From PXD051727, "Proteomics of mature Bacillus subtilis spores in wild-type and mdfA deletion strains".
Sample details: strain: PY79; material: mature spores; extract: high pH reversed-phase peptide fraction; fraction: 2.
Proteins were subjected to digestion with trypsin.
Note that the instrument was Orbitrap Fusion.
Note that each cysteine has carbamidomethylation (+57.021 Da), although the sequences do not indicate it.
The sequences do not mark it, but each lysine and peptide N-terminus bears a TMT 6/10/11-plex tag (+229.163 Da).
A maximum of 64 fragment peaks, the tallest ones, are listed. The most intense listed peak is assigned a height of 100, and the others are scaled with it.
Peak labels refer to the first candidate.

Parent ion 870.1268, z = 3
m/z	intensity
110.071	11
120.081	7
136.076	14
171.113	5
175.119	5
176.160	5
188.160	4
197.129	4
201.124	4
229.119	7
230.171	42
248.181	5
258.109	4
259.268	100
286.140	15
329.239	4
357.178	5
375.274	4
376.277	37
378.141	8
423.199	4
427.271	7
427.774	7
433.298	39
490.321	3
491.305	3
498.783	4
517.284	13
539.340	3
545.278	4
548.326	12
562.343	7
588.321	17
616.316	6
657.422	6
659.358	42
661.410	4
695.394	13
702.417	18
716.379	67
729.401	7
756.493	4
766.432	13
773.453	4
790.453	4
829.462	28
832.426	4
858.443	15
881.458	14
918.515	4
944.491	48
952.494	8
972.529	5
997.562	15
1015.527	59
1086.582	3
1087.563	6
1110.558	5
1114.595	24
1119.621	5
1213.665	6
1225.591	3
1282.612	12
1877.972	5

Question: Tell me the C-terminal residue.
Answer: K = lysine.

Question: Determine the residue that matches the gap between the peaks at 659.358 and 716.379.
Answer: Difference 57.021, in line with glycine (G) (residue mass 57.021).

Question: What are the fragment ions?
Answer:
120.08 imm(F)
171.11 int GL
201.12 int LD-CO
229.12 int LD
230.17 tag ion
258.11 int ADA
286.14 int GLD
357.18 int AGLD
376.28 y1
433.30 y2
517.28 b3
548.33 y3
588.32 b4
659.36 b5
695.39 y4
716.38 b6
766.43 y5
829.46 b7
881.46 y6
944.49 b8
952.49 y7
1015.53 b9
1110.56 y9
1114.60 b10
1213.67 b11
1225.59 y10
1282.61 y11

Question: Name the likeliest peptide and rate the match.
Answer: TADAAGLDAVVLGDGTADAFN[+0.9840]GK, probability 99%

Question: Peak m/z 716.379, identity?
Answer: The ion at m/z 716.379 is b6, corresponding to the first 6 residues (TADAAG), charge 1+.

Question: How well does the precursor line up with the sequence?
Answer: The calculated m/z is 870.1217, so the error is +5.8 ppm.

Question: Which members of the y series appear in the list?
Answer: y1, y2, y3, y4, y5, y6, y7, y9, y10 and y11.

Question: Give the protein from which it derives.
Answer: 23S rRNA (guanosine(2553)-2'-O)-methyltransferase RlmP (rlmP, P94538), residues 124 to 146.